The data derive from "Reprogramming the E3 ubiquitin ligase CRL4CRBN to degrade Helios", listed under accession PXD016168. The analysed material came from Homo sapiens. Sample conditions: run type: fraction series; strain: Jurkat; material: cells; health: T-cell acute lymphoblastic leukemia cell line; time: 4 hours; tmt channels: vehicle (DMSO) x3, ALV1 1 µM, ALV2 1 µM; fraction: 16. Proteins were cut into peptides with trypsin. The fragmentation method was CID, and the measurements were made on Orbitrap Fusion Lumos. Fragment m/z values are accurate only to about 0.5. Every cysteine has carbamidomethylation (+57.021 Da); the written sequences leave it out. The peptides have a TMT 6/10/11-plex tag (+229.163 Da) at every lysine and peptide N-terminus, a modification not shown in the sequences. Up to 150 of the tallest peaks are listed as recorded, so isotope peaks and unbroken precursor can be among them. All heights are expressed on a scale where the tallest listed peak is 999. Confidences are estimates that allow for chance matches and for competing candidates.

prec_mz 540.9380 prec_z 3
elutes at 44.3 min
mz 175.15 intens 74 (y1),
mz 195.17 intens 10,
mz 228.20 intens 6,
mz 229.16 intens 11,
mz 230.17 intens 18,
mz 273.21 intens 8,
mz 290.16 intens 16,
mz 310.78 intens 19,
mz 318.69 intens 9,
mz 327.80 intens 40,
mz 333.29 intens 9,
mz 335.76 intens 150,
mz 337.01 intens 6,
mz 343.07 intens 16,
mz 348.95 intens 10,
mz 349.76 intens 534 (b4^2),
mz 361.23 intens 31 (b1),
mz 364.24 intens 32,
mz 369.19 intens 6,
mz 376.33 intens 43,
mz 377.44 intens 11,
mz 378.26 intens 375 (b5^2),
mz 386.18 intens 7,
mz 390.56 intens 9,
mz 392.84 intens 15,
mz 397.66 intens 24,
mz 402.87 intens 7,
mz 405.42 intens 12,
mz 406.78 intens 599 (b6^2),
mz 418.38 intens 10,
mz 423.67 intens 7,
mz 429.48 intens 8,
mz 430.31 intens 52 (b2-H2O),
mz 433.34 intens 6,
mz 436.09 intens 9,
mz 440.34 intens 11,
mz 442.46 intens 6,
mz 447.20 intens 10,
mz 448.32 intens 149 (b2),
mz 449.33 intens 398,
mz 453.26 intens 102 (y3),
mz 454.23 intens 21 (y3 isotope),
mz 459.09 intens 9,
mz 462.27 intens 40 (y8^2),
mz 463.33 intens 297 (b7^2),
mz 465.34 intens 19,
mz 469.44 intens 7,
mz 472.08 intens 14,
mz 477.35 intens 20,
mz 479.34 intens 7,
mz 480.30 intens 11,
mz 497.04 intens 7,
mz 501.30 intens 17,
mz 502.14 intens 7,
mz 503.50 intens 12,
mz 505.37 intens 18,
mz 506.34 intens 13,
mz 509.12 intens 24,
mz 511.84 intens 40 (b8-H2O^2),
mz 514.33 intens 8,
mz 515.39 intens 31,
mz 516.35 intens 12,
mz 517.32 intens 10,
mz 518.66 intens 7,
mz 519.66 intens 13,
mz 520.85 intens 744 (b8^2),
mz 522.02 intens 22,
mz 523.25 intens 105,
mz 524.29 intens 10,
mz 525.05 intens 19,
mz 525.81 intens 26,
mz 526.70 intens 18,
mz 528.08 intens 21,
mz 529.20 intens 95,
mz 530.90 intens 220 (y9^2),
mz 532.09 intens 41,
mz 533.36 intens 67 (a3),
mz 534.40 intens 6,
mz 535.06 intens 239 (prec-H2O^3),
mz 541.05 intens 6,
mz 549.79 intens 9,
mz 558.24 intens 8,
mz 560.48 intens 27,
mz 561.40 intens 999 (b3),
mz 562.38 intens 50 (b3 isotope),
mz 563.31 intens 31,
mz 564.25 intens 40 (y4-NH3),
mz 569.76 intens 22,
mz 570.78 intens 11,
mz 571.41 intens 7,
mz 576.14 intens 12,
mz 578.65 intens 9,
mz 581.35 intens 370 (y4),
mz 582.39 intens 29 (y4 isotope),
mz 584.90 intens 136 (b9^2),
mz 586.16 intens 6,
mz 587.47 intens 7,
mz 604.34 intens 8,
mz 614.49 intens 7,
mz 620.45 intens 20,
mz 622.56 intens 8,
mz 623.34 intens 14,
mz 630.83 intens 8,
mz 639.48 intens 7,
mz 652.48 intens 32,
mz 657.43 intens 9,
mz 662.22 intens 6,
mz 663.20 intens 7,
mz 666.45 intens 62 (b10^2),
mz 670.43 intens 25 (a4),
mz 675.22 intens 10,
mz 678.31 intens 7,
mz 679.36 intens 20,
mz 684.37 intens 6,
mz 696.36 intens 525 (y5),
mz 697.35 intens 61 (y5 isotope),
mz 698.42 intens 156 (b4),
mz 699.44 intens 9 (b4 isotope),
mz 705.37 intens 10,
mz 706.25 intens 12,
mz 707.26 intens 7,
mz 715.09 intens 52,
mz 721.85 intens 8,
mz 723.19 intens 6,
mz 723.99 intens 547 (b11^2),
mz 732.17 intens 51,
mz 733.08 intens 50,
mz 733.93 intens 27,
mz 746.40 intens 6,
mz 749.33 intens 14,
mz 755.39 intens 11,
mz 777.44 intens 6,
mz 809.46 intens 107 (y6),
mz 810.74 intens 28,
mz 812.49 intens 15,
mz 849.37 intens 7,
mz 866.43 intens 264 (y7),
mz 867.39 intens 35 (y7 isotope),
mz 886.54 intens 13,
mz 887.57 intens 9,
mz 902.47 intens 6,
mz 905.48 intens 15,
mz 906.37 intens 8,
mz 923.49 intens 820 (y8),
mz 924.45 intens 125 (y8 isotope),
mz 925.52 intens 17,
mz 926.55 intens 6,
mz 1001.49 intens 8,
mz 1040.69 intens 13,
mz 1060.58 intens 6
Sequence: MSLHGGIDQYDR
Chance of being right: 99%
Also possible: -
Monoisotopic mass: 1619.7929 Da
Bond coverage: 11 of 11
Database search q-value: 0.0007
Neutral mass: 1619.792 Da
Cleavage: one end was not made by the enzyme
Residues the ladder does not order: none